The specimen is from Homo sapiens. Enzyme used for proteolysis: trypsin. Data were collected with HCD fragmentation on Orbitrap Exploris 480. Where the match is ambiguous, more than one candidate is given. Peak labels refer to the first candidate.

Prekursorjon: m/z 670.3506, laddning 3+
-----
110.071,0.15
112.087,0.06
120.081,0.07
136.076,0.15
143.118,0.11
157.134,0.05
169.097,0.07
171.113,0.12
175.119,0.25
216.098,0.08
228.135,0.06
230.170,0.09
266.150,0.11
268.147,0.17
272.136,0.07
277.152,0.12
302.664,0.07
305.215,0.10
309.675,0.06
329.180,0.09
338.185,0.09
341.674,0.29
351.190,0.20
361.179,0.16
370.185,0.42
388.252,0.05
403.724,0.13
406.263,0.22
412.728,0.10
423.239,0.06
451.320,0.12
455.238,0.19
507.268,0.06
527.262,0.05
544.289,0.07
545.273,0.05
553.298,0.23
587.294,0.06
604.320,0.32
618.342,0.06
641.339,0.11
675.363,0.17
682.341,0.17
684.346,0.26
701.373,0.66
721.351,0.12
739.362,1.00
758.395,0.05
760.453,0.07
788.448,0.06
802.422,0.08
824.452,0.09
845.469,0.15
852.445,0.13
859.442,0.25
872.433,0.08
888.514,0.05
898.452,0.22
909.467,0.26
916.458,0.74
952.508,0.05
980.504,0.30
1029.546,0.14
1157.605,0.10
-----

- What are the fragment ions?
  739.362 -> b4+, 916.458 -> y9+, 701.373 -> y6+, 604.320 -> y5+, 980.504 -> b7+, 684.346 -> y6-NH3+, 909.467 -> b6+, 175.119 -> y1+, 859.442 -> y8+, 553.298 -> b2+, 406.263 -> b1+, 898.452 -> y9-H2O+, 351.190 -> y6++, 675.363 -> b4-CH4SO+, 682.341 -> b3+, 845.469 -> b6-CH4SO+, 1029.546 -> y10+, 852.445 -> b5+, 721.351 -> b4-H2O+, 171.113 -> int GI, 266.150 -> int PPA, 143.118 -> int GI-CO, 305.215 -> whole tag, 1157.605 -> y12+, 824.452 -> a5+, 329.180 -> int IGGT, 802.422 -> y7+, 216.098 -> int GGT, 120.081 -> immonium F, 169.097 -> int PA, 302.664 -> y5++, 272.136 -> y2-NH3+, 788.448 -> b5-CH4SO+, 228.135 -> int GIG, 587.294 -> y5-NH3+, 507.268 -> y4+, 112.087 -> immonium R-NH3, 618.342 -> b3-CH4SO+, 527.262 -> int PPAFN, 952.508 -> a7+

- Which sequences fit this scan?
    [TMTpro]-TM[Oxidation]EGIGAIGGTPPAFNR (0.99)

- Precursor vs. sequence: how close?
  The error is -3.6 ppm relative to the theoretical m/z of 670.3530.